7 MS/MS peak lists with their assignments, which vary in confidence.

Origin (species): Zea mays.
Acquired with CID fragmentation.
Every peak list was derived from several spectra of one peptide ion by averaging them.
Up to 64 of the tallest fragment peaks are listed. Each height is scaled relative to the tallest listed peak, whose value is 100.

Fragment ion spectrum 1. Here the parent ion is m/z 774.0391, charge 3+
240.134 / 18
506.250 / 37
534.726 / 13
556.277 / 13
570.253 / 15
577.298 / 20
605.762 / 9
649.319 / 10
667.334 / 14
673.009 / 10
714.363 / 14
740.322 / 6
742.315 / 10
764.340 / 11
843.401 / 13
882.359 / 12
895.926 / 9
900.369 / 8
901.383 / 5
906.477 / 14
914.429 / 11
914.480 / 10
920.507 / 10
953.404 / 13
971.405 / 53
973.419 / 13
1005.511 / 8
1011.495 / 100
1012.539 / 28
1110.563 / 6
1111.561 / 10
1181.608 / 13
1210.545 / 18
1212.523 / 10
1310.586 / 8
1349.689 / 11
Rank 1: [+42.0106]-M[+15.9949]DPKPDASAPAAVPAEHAAYPR
Probability correct: 0.99
Cleavages seen: 12 of 21
Fragment annotation:
mz,ion
240.134,int(APA)
506.250,y9++
534.726,b10++
570.253,b11++
577.298,y5
605.762,b12++
714.363,y6
742.315,b6
843.401,y7
882.359,b8-H2O
895.926,y18++
900.369,b8
901.383,b8 iso1
914.429,y8
953.404,b9-H2O
971.405,b9
1011.495,y9
1110.563,y10
1181.608,y11
1210.545,b12
1349.689,y13

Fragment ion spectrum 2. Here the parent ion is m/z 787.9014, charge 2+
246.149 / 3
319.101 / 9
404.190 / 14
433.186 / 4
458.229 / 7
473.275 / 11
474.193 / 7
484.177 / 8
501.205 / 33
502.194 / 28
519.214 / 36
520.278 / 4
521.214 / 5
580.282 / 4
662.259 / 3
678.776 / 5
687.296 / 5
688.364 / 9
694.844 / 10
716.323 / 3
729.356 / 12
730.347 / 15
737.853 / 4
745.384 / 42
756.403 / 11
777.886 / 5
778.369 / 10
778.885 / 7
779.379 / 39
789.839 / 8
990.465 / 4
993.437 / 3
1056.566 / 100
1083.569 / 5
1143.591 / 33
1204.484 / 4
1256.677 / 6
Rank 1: M[+15.9949]GNLSPLTGSQGQIR
Probability correct: 0.99
Cleavages seen: 7 of 14
Fragment annotation:
mz,ion
319.101,b3
473.275,y4
501.205,b5-H2O
502.194,b5-NH3
519.214,b5
520.278,y10-NH3++
688.364,y6
729.356,b7
745.384,y7
778.885,precursor-H2O++
779.379,precursor-NH3++
1056.566,y10
1143.591,y11
1256.677,y12

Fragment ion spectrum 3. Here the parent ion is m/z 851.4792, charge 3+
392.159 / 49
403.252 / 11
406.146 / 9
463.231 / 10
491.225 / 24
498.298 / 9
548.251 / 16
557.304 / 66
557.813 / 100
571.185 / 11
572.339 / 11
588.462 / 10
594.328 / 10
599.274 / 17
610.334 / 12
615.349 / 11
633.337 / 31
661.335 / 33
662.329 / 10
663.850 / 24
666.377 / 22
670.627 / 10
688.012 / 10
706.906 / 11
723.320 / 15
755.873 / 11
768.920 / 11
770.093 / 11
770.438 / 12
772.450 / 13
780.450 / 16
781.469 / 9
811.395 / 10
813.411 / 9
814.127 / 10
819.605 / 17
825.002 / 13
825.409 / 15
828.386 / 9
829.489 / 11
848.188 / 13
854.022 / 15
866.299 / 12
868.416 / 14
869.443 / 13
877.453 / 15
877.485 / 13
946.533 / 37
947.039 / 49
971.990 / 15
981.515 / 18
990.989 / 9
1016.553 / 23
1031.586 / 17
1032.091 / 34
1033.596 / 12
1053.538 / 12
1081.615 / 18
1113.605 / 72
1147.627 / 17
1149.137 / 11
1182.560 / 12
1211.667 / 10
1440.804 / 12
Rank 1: MIM[+15.9949]VGLPTKPLEIPPFDLIIGNK
Probability correct: 0.55
Other possibilities: M[+15.9949]IMVGLPTKPLEIPPFDLIIGNK (confidence 0.35)
Fragment annotation (first sequence):
mz,ion
392.159,b3
463.231,a4
491.225,b4
548.251,b5
557.304,y10++
633.337,a6
661.335,b6
662.329,b6 iso1
663.850,b12++
666.377,int(PTKPLE)
768.920,b14++
770.093,y21+++
770.438,y21+++ iso1
772.450,y7
946.533,y17++
947.039,y17++ iso1
1016.553,y9
1031.586,y19++
1032.091,y19++ iso1
1113.605,y10

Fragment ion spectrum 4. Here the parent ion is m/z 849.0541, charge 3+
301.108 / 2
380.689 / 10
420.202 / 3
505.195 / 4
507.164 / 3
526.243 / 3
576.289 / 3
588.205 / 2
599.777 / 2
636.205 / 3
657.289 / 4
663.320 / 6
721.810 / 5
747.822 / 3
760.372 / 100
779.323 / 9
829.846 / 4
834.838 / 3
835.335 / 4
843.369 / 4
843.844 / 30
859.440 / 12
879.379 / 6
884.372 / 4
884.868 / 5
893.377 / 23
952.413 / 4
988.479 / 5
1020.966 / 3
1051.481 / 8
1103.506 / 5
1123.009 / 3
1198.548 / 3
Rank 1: N[+0.9840]NAGFPHNVVFDEDEVPSGVDASK
Probability correct: 0.65
Other possibilities: NN[+0.9840]AGFPHNVVFDEDEVPSGVDASK (confidence 0.35)
Fragment annotation (first sequence):
mz,ion
301.108,b3
380.689,y8++
420.202,y4
505.195,b5
507.164,int(FDED)
526.243,b10++
576.289,y6
599.777,b11++
657.289,b12++
663.320,y7
721.810,b13++
747.822,y14++
760.372,y8
779.323,b14++
834.838,b15-H2O++
835.335,b8-H2O
843.369,precursor-NH3+++
843.844,b15++
859.440,y9
884.372,b16-H2O++
884.868,b16-NH3++
893.377,b16++
952.413,b9
988.479,y10
1020.966,y19++
1051.481,b10
1103.506,y11
1123.009,y21++
1198.548,b11

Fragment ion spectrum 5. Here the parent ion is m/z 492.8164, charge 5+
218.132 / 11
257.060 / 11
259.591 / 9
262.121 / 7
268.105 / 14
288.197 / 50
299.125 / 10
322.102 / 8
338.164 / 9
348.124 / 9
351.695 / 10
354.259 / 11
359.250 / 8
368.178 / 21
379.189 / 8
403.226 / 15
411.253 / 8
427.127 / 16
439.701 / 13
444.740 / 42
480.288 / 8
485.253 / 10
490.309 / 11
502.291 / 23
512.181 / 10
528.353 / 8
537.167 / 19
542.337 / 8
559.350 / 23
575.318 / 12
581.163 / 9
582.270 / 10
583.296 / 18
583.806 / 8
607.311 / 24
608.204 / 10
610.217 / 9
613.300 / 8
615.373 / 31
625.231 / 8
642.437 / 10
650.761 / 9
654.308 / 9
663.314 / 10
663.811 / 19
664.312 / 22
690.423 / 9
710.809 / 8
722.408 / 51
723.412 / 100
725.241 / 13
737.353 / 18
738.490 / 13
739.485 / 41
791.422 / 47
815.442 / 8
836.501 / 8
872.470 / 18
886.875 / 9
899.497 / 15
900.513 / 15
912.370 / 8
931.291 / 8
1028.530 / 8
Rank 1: NEHMTEDMFC[+57.0215]HEFHLVDLR
Probability correct: 0.99
Cleavages seen: 9 of 18
Fragment annotation:
mz,ion
288.197,y2
403.226,y3
427.127,int(C[+57.0215]HE)
485.253,y4-NH3
502.291,y4
512.181,b4
583.296,y9++
583.806,y9++ iso1
615.373,y5
654.308,y10-H2O++
663.314,y10++
725.241,b6-NH3
899.497,y7
900.513,y7 iso1
1028.530,y8

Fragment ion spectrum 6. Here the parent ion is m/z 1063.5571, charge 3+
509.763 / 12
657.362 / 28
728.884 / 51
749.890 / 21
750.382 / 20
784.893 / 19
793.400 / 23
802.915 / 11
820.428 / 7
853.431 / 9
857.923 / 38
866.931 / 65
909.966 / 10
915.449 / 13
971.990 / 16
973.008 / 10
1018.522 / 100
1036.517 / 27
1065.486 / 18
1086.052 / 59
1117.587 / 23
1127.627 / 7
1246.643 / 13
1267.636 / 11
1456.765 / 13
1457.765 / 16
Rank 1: LNVLHWHIIDEQSFPLEVPTYPNLWK
Probability correct: 0.90
Cleavages seen: 10 of 25
Fragment annotation:
mz,ion
509.763,y8++
657.362,y5
728.884,y12++
749.890,b12++
750.382,b12++ iso1
784.893,b13-NH3++
793.400,b13++
820.428,y6
857.923,b14-H2O++
866.931,b14++
909.966,y15++
915.449,b15++
971.990,b16++
1018.522,y8
1036.517,b17++
1086.052,b18++
1117.587,y9
1246.643,y10
1456.765,y12
1457.765,y12 iso1

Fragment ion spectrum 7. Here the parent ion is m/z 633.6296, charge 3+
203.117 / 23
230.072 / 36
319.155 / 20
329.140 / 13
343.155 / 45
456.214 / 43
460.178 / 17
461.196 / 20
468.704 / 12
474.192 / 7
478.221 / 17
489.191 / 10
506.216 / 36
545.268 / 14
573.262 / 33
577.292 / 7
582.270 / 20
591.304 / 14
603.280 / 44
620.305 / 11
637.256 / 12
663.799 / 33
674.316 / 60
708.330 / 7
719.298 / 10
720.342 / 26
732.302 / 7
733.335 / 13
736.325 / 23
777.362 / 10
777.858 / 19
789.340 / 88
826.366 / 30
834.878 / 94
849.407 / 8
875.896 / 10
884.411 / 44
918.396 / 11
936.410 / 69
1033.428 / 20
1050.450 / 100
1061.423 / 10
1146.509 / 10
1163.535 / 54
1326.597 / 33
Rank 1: MVNN[+0.9840]IYLNFDAFHGDK
Probability correct: 0.55
Other possibilities: MVN[+0.9840]NIYLNFDAFHGDK (confidence 0.40)
Fragment annotation (first sequence):
mz,ion
203.117,a2
230.072,int(NN[+0.9840])
319.155,y3
329.140,int(VNN[+0.9840])
343.155,int(NN[+0.9840]I)
456.214,y4
460.178,b4
468.704,y8++
506.216,int(NN[+0.9840]IY)
545.268,a5
573.262,b5
582.270,y10++
603.280,y5
663.799,y11++
674.316,y6
708.330,a6
719.298,b6-NH3
720.342,y12++
736.325,b6
777.858,y13++
789.340,y7
826.366,y14-NH3++
834.878,y14++
849.407,b7
875.896,y15-NH3++
884.411,y15++
918.396,y8-H2O
936.410,y8
1033.428,y9-NH3
1050.450,y9
1146.509,y10-NH3
1163.535,y10
1326.597,y11